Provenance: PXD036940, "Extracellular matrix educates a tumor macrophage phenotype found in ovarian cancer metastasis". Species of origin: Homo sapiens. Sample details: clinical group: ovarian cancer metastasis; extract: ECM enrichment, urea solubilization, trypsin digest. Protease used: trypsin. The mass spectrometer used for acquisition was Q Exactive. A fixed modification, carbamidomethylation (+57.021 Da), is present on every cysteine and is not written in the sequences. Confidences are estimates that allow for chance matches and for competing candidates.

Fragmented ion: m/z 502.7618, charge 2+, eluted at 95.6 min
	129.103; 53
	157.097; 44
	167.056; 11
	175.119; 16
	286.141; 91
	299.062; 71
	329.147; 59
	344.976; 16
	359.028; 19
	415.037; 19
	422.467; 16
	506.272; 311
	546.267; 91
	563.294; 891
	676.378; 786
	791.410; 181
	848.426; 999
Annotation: 848.426 y8; 563.294 y5; 676.378 y6; 506.272 y4; 791.410 y7; 546.267 y5-NH3; 286.141 internal GDL; 329.147 b3; 129.103 a1; 157.097 b1; 175.119 y1
Putative IDs: {"(carb)-LGDLGPSFR": "fairly high"}
Modifications: carbamylation on the N-terminus
Calculated monoisotopic mass: 1003.5087 Da
Error: +0.4 ppm
Protein match: Perilipin-4 (PLIN4, Q96Q06)
Protein's organism: Homo sapiens
Observed mass: 1003.509 Da
Order not fixed by the main ion series: P6-F8